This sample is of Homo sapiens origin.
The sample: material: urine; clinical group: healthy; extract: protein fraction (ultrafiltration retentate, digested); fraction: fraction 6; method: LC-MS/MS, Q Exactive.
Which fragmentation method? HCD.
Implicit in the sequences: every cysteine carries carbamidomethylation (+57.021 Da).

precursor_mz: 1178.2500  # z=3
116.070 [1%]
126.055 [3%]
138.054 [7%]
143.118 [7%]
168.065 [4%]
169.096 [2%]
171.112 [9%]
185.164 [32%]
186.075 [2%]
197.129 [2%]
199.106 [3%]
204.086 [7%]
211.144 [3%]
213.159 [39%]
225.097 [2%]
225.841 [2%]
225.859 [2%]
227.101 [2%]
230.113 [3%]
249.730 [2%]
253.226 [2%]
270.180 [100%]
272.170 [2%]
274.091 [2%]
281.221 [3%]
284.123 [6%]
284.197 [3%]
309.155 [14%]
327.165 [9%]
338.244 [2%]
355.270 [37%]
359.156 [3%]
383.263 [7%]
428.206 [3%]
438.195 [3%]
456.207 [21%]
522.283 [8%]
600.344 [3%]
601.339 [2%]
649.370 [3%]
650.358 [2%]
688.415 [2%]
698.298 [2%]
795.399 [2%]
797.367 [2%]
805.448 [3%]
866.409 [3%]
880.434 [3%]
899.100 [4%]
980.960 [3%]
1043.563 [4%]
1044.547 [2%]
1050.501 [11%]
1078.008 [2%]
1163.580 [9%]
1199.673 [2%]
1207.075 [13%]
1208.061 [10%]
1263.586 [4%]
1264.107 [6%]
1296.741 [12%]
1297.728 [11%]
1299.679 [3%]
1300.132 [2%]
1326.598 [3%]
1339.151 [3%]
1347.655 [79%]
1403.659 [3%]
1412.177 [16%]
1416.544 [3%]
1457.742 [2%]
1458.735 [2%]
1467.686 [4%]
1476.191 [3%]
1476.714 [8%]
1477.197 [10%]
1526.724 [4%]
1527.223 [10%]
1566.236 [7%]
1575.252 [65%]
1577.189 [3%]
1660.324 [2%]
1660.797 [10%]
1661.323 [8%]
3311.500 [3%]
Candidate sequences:
1. VLGLPTQEPALGTTCYASGWGSIEPEEFLRPR at M+1, probability 85%
2. another sequence or form, probability 15%
Modifications: only the fixed ones | Formula: C158H243N41O49S | Calculated mass: 3530.7504 Da | Backbone bonds with an ion: 13 of 31 | Source protein: Kallikrein-2 (KLK2, P20151) | Protein positions: 138-169 | Observed mass: 3531.728 Da (M+1 peak)
Matched peaks:
143.118 LG-CO internal
169.096 PA internal
171.112 LG internal
185.164 a2
199.106 PT internal
211.144 LP internal
213.159 b2
227.101 EP internal
230.113 TQ internal
270.180 b3
272.170 y2
284.197 LGL internal
309.155 PTQ-H2O internal
327.165 PTQ internal
355.270 a4
359.156 TQE internal
383.263 b4
456.207 PTQE internal
522.283 y8^2
688.415 y5
880.434 y15^2
1043.563 y8
1207.075 y21^2
1263.586 y22^2
1339.151 y24-NH3^2
1347.655 y24^2
1403.659 y25-NH3^2
1412.177 y25^2
1467.686 y26-NH3^2
1476.191 y26^2
1526.724 y27^2
1527.223 y27^2 isotope
1566.236 y28-H2O^2
1575.252 y28^2
1660.324 y30^2